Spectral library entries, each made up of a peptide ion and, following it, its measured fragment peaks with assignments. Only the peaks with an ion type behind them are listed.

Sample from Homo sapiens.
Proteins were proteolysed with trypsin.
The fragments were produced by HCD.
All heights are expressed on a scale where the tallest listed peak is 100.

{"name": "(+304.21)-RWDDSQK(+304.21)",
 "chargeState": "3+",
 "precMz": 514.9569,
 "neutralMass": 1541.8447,
 "mass": [159.092,231.162,281.681,305.216,381.716,439.229,451.321,461.317,482.744,509.283,532.776,546.773,562.353,579.381,630.368,666.411,745.398,762.422,781.438,860.424,877.449,896.466,947.457,964.482,1064.547,1082.544,1092.542],
 "I": [25.3,17.6,6.9,23.5,62.2,100.0,65.6,11.4,7.2,6.9,14.9,14.2,23.7,17.7,12.6,65.8,22.8,24.4,22.0,31.6,49.9,8.0,8.2,7.3,16.7,13.9,16.9],
 "assignment": ["imm. W","b1 2+","y2-NH3 2+","cleaved tag","b3 2+","b4 2+","y1","b1","b5 2+","precursor-NH3 3+","y6-H2O 2+","b6 2+","y2-NH3","y2","b2-NH3","y3","b3-NH3","b3","y4","b4-NH3","b4","y5","b5-NH3","b5","a6","y6","b6"]}
Chance of being right: 99%

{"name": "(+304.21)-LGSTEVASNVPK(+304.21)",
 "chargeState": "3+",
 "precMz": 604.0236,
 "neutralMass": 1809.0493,
 "mass": [143.118,159.076,171.113,184.072,202.082,213.087,231.097,255.108,273.119,274.690,301.151,305.214,372.188,390.304,418.298,451.320,475.320,544.343,548.372,562.352,635.403,645.389,647.442,663.399,761.482,764.446,774.430,792.441,831.486,848.515,863.518,873.497,891.510,962.547,1031.568,1049.576,1145.616,1163.621],
 "I": [1.3,2.4,2.4,1.2,7.7,1.6,1.6,1.9,2.5,17.5,1.6,5.3,1.6,1.4,6.4,19.4,4.1,2.0,100.0,7.9,1.1,11.5,2.7,14.4,1.2,4.9,4.8,83.3,1.6,1.5,2.5,1.1,18.8,6.8,7.6,2.6,1.4,4.1],
 "assignment": ["VA-CO internal","AS internal","VA internal","SN-H2O internal","SN internal","TE-H2O internal","TE internal","ASN-H2O internal","ASN internal","y2 2+","SNV internal","cleaved tag","VASN internal","a1","b1","y1","b2","b3-H2O","y2","b3","a4","b4-H2O","y3","b4","y4","a5","b5-H2O","b5","y5-NH3","y5","a6","b6-H2O","b6","b7","b8-H2O","b8","b9-H2O","b9"]}
Chance of being right: 99%

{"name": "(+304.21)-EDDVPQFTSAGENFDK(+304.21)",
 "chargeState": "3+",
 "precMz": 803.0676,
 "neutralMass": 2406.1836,
 "mass": [120.081,159.076,187.071,198.123,216.098,226.118,231.113,234.123,244.092,249.123,262.118,301.115,305.215,373.187,434.258,451.321,474.234,549.283,566.348,664.311,713.416,735.385,745.371,763.379,810.431,827.459,860.438,938.494,956.500,960.497,988.491,995.508,996.497,1013.521,1084.557,1107.568,1135.557,1171.591,1272.636],
 "I": [28.5,2.4,3.5,5.3,2.1,34.1,1.8,2.3,1.5,1.5,1.2,1.9,8.1,6.7,3.7,25.9,2.4,5.0,23.4,70.5,13.4,9.0,2.9,100.0,2.7,11.2,2.6,1.2,2.5,3.9,19.6,1.2,2.9,10.7,3.7,1.4,3.2,3.1,2.2],
 "assignment": ["imm. F","SA internal","GE internal","PQ-CO internal","SAG internal","PQ internal","FT-H2O internal","NF-CO internal","EN internal","FT internal","NF internal","GEN internal","cleaved tag","PQF internal","b1","y1","PQFT internal","b2","y2","b3","y3","a4","b4-H2O","b4","y4-NH3","y4","b5","y5-H2O","y5","a6","b6","y6-H2O","y6-NH3","y6","y7","a7","b7","y8","y9"]}
Chance of being right: 99%